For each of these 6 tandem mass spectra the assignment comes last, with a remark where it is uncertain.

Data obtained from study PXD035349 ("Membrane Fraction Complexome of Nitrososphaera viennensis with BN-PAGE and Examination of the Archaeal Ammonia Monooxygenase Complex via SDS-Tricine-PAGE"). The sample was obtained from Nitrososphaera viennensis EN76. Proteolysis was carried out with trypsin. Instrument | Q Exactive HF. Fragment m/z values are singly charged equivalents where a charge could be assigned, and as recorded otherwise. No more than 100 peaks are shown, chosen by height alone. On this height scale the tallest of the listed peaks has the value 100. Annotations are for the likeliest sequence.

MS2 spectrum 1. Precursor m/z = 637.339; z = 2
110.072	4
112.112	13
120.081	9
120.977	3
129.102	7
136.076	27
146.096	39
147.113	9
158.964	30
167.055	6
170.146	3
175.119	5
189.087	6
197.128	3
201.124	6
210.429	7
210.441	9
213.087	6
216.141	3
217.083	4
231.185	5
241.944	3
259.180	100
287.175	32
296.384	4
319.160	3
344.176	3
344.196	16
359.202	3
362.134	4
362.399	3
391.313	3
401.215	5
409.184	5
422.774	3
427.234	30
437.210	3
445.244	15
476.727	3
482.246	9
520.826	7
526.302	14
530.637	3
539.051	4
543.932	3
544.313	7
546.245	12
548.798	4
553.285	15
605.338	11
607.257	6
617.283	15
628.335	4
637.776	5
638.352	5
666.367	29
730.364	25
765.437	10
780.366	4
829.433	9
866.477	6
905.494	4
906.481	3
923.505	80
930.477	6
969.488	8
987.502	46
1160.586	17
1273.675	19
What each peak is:
175.119	y1
409.184	y3
546.245	y4
617.283	y5
730.364	y6
829.433	y7
930.477	y8
987.502	y9
287.175	b2
344.196	b3
445.244	b4
544.313	b5
482.246	y4-CH4SO
553.285	y5-CH4SO
666.367	y6-CH4SO
765.437	y7-CH4SO
866.477	y8-CH4SO
923.505	y9-CH4SO
969.488	y9-H2O
427.234	b4-H2O
526.302	b5-H2O
112.112	a1
259.180	a2
605.338	parent-CH4SO²⁺
628.335	parent-H2O²⁺
1273.675	parent
201.124	int TV
110.072	imm H
120.081	imm F
Peptide call: (+26.02)-IFGTVLAHSM(+15.99)R
ID confidence: 55%

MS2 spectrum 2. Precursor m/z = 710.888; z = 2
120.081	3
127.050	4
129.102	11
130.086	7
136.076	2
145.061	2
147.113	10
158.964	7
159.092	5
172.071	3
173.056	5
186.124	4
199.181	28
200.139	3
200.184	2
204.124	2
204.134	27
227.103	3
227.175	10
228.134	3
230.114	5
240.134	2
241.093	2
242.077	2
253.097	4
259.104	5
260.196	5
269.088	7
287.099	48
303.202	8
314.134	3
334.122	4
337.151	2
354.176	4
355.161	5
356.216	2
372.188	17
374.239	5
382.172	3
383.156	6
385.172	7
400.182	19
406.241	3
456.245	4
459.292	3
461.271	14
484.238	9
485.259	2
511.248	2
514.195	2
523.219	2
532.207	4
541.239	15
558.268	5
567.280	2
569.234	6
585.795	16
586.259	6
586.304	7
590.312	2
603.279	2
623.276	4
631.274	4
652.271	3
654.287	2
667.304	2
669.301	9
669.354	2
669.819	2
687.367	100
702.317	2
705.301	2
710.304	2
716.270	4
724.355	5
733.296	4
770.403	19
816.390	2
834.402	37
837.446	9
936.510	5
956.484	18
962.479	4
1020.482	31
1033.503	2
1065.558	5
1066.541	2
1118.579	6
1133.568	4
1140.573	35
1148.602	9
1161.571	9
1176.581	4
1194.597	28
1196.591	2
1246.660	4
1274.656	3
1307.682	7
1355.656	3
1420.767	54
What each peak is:
147.113	y1
260.196	y2
459.292	y4
724.355	y6
837.446	y7
936.510	y8
1065.558	y9
1194.597	y10
1307.682	y11
227.175	b2
356.216	b3
485.259	b4
962.479	b8
1161.571	b10
1274.656	b11
129.102	y1-H2O
130.086	y1-NH3
1176.581	y10-H2O
199.181	a2
1246.660	a11
1420.767	parent
200.184	a2+i
Peptide call: LIEEVIQDAQLK with a sodium ion in place of a proton (+21.982 Da) (unlocalised)
ID confidence: 90%
Source protein: histidine kinase (NVIE_001040, A0A060HFY7)

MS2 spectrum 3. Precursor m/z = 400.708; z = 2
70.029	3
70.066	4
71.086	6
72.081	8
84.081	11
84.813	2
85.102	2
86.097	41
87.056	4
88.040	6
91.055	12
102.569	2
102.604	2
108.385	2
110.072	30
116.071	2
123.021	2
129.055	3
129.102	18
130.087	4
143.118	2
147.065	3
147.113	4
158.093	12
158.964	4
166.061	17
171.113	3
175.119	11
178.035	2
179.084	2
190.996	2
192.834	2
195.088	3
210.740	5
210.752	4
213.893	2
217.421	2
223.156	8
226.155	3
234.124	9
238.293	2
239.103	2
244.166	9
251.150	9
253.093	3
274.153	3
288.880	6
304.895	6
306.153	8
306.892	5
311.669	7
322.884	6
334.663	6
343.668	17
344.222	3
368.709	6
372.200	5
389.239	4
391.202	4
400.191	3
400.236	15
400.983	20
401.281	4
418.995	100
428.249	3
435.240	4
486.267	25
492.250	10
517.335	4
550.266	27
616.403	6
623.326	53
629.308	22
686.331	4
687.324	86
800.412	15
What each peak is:
147.113	y1
244.166	y2
391.202	y3
492.250	y4
629.308	y5
686.331	y6
343.668	y6²⁺
171.113	b2
129.102	y1-H2O
130.087	y1-NH3
226.155	y2-H2O
428.249	y4-CH4SO
306.153	y5-H2O²⁺
311.669	y6-CH4SO²⁺
334.663	y6-H2O²⁺
143.118	a2
70.066	imm P
84.081	imm K-NH3
86.097	imm L/I
110.072	imm H
Peptide call: LGHTM(+15.99)PK at M+1
ID confidence: 90%
Molecular formula: C34H58N10O10S
Source protein: AAA family ATPase, CDC48 subfamily protein (cdc48-6, A0A060HU21)
Order taken from the database: none

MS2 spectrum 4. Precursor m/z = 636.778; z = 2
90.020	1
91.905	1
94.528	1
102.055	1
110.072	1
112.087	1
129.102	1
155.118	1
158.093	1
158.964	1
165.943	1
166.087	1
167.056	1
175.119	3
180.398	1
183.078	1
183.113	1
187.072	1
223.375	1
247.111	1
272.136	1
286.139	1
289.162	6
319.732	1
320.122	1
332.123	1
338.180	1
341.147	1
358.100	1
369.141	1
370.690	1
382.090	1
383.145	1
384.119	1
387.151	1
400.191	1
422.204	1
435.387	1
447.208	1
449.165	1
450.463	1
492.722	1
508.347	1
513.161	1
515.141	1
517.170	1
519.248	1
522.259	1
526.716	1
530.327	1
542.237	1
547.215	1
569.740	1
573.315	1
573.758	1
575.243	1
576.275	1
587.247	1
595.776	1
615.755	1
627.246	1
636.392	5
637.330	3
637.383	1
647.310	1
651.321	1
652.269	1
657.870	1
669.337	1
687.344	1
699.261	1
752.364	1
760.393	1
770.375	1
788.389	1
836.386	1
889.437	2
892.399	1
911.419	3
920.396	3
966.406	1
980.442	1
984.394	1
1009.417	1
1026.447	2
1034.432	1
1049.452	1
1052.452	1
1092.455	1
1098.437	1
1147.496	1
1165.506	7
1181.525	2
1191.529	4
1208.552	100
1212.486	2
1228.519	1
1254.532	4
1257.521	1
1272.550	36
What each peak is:
175.119	y1
289.162	y2
519.248	y4
576.275	y5
647.310	y6
760.393	y7
889.437	y8
1026.447	y9
587.247	y10²⁺
247.111	b2
384.119	b3
513.161	b4
984.394	b9
1098.437	b10
158.093	y1-NH3
272.136	y2-NH3
400.191	y3-H2O
1009.417	y9-NH3
183.113	b2-CH4SO
320.122	b3-CH4SO
449.165	b4-CH4SO
920.396	b9-CH4SO
1272.550	parent
102.055	imm E
112.087	imm R-NH3
Peptide call: VM(+15.99)DELAGTENR with a sodium ion in place of a proton (+21.982 Da) (unlocalised)
ID confidence: 40%

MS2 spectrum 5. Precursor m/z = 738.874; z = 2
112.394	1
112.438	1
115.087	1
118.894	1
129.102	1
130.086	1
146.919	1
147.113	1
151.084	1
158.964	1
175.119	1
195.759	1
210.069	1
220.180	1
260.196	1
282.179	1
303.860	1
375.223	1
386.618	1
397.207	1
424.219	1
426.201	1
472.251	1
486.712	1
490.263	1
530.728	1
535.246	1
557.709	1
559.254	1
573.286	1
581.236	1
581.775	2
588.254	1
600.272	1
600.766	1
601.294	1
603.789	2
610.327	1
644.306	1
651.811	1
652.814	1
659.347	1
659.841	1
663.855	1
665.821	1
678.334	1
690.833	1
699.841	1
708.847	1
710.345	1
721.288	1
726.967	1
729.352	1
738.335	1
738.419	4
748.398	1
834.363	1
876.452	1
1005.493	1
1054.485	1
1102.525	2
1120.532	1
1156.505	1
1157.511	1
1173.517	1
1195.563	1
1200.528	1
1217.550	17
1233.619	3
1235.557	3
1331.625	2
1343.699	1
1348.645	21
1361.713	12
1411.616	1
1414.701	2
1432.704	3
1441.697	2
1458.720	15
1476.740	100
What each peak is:
147.113	y1
260.196	y2
397.207	y3
748.398	y6
876.452	y7
1005.493	y8
1361.713	y11
472.251	b4
601.294	b5
729.352	b6
1217.550	b10
665.821	b11²⁺
129.102	y1-H2O
130.086	y1-NH3
1343.699	y11-H2O
1200.528	b10-NH3
600.272	b10-H2O²⁺
600.766	b10-NH3²⁺
1476.740	parent
Peptide call: DSLREQHTLDIK + a sodium ion in place of a proton (+21.982 Da) (site open)
ID confidence: 40%

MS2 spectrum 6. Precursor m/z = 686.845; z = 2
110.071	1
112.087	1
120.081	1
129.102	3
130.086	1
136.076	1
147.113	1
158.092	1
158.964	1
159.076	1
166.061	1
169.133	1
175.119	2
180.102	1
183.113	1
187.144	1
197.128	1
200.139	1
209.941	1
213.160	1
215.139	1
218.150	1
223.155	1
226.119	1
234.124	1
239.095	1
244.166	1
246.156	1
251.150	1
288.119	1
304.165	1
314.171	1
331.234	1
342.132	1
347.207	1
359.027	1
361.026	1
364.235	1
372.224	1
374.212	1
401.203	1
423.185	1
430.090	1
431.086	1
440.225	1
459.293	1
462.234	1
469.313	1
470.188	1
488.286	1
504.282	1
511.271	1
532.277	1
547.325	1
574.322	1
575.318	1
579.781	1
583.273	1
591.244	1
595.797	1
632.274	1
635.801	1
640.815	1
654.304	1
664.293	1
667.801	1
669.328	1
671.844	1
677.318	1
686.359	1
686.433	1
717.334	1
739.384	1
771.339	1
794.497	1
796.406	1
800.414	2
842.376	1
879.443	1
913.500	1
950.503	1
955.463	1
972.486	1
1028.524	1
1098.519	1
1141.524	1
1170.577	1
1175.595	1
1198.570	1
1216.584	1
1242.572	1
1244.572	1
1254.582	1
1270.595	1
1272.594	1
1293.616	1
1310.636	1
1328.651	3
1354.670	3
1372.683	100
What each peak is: none
Peptide call: no confident match